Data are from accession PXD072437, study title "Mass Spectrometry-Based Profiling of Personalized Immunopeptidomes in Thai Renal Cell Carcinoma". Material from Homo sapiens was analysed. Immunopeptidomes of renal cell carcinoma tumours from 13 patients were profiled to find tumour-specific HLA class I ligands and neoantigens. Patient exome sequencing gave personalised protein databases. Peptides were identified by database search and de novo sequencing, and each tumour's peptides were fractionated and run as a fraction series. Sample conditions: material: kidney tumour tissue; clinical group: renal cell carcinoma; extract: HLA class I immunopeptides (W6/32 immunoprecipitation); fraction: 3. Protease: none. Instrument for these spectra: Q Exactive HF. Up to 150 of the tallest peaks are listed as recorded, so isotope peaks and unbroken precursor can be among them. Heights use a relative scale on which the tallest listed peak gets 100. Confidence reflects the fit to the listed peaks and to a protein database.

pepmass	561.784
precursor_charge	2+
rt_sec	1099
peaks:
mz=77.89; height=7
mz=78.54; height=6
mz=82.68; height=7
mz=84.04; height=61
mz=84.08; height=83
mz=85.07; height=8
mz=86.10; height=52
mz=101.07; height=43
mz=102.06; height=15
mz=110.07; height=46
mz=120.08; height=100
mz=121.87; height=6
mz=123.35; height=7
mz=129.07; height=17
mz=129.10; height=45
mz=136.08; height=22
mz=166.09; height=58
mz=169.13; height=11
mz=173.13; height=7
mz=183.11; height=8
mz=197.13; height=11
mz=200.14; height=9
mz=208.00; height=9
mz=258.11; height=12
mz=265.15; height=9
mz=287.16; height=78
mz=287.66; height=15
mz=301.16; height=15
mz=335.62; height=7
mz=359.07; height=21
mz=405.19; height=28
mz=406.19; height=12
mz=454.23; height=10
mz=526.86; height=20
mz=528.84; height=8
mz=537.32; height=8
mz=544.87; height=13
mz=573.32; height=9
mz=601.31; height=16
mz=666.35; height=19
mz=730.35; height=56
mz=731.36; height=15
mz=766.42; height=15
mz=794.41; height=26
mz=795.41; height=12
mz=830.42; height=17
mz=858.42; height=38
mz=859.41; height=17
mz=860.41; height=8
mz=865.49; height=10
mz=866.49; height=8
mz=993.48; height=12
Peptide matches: {"RTM[Oxidation]PVEQVF": "99%"}
Mods: oxidation on M3
Calculated monoisotopic mass: 1121.5539 Da
Protein: Receptor-type tyrosine-protein phosphatase F (PTPRF, P10586)
Location: 1006-1014
Observed mass: 1121.553 Da
Order not fixed by the main ion series: R1-M3, P4-V5
Assignments:
ion	m/z
imm. E-H2O	84.04
imm. Q	101.07
imm. E	102.06
imm. F	120.08
y1	166.09
y2	265.15
b5²⁺	301.16
b3	405.19
b3 isotope	406.19
int. PVEQ	454.23
b5-CH4SO	537.32
a5	573.32
b5	601.31
b6	730.35
b6 isotope	731.36
b7-CH4SO	794.41
b7-CH4SO isotope	795.41
b7	858.42